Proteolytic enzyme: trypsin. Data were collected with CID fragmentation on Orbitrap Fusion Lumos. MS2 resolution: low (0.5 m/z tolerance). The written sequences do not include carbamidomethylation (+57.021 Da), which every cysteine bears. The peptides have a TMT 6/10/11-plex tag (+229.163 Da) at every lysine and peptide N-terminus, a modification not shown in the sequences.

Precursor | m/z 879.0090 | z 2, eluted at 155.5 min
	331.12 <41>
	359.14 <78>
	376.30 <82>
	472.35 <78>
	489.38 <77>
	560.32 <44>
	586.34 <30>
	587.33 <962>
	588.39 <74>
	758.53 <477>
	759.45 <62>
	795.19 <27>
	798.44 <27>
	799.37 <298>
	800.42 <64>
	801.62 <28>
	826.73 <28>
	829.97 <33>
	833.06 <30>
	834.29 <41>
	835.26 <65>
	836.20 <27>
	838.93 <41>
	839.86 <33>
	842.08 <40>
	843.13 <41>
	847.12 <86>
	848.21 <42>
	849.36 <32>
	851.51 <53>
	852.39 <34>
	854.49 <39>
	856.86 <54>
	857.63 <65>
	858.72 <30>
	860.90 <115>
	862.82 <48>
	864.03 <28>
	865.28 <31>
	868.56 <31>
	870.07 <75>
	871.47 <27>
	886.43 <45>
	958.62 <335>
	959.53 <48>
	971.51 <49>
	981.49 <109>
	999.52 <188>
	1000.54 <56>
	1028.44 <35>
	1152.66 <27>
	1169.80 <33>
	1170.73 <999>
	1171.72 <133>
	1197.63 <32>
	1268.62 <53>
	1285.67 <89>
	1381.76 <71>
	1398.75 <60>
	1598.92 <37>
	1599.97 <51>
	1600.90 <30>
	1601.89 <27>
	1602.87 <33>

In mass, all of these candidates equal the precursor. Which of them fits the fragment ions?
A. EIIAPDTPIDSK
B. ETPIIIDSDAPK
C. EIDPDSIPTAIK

Choice C (EIDPDSIPTAIK). Looking at matched b and y ions, we get 8 for A, 4 for B and 19 for C.

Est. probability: 0.99
Annotation: 331.12 a1, 359.14 b1, 376.30 y1, 489.38 y2, 560.32 y3, 587.33 b3, 588.39 b3 13C, 758.53 y5, 759.45 y5 13C, 799.37 b5, 800.42 b5 13C, 854.49 y6-NH3, 868.56 b6-H2O, 870.07 parent-H2O++, 886.43 b6, 958.62 y7, 959.53 y7 13C, 971.51 a7, 981.49 b7-H2O, 999.52 b7, 1000.54 b7 13C, 1152.66 y9-H2O, 1170.73 y9, 1171.72 y9 13C, 1197.63 b9, 1268.62 b10, 1285.67 y10, 1398.75 y11